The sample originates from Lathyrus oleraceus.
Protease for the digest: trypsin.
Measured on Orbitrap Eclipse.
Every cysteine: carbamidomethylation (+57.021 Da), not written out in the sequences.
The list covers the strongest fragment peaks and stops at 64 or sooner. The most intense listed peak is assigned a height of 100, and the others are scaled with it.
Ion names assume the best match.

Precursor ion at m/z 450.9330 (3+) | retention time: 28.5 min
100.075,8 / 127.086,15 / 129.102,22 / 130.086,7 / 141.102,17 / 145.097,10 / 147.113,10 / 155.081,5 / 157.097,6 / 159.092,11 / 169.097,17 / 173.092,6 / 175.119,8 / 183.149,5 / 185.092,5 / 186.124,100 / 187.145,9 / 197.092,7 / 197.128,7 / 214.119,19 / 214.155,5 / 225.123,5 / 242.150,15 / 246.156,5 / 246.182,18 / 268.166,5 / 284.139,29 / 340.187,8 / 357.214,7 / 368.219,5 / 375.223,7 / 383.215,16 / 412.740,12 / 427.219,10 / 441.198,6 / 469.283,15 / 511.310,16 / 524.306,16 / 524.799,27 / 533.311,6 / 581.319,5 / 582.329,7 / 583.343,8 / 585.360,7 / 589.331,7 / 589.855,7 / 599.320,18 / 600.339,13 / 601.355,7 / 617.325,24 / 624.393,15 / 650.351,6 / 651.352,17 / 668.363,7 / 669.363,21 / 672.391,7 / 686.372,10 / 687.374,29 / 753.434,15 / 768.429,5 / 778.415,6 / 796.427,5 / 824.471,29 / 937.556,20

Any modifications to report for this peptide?
Negative.

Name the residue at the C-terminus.
Arginine (R).

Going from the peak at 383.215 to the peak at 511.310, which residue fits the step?
That is a gap of 128.095, so it matches lysine (K) (residue mass 128.095).

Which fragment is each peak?
  824.471 y7
  524.799 y9-NH3²⁺
  937.556 y8
  511.310 y4
  524.306 y9-H2O²⁺
  383.215 y3
  624.393 y5
  469.283 y8²⁺
  753.434 y6
  412.740 y7²⁺
  145.097 a2
  175.119 y1
  589.855 y10²⁺
  533.311 y9²⁺
  173.092 b2
  268.166 b3-H2O
  368.219 y6-H2O²⁺
  246.156 y2
  155.081 b2-H2O

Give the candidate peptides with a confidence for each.
ATLQLAEIKHAR 99%

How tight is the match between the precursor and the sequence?
The theoretical m/z is 450.9333, which gives an error of -0.6 ppm.

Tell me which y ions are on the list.
y1, y2, y3, y4, y5, y6, y7, y8, y9 and y10.

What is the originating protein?
Chlorophyll a-b binding protein, chloroplastic (KIW84_076717, A0A9D5A3V3, Pisum sativum), residues 237 to 248 (not unique: other genes encoding it, 1).